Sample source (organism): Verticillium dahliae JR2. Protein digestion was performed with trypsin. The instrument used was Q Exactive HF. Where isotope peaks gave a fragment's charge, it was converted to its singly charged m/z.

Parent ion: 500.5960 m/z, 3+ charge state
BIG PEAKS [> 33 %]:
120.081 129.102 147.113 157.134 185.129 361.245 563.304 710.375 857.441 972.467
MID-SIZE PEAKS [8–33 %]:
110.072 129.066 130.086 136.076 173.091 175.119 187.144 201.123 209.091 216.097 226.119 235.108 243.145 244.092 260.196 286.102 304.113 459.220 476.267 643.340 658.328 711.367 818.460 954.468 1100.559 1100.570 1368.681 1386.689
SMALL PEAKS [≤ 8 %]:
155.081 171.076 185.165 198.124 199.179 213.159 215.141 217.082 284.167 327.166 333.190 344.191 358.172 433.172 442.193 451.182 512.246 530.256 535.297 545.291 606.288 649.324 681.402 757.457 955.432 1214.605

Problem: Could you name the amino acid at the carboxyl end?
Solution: Lysine, i.e. K.

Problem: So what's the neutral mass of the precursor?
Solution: Subtract 1.00728 from the m/z and multiply the result by 3: 1498.766 Da.

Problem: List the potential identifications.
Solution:
1) LATNKDFFSDTIK | very strong, 99%

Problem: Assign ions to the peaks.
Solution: 147.113 y(1) | 260.196 y(2) | 361.245 y(3) | 476.267 y(4) | 563.304 y(5) | 710.375 y(6) | 857.441 y(7) | 972.467 y(8) | 1100.559 y(9) | 1214.605 y(10) | 658.328 y(11)^2 | 1386.689 y(12) | 185.129 b(2) | 643.340 b(6) | 129.102 y(1)-18 | 130.086 y(1)-17 | 545.291 y(5)-18 | 955.432 y(8)-17 | 649.324 y(11)-18^2 | 1368.681 y(12)-18 | 157.134 a(2) | 155.081 AT-18 internal | 173.091 AT internal | 187.144 TI-28 internal | 215.141 TI internal | 216.097 TN internal | 217.082 DT internal | 235.108 FS internal | 243.145 NK internal | 286.102 SDT-18 internal | 304.113 SDT internal | 344.191 TNK internal | 358.172 NKD internal | 451.182 FSDT internal | 459.220 TNKD internal | 120.081 imm. F

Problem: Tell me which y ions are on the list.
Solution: y1, y2, y3, y4, y5, y6, y7, y8, y9, y10, y11 and y12.

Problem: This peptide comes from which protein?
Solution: NADP-dependent oxidoreductase domain-containing protein (VDGE_10201, A0A366PNJ9), residues 244 to 256; number of other genes with the same peptide: 1.

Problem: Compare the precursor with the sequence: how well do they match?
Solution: m/z calculated: 500.5962. Resulting error: -0.4 ppm.

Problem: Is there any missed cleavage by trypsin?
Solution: 1 found, after K5.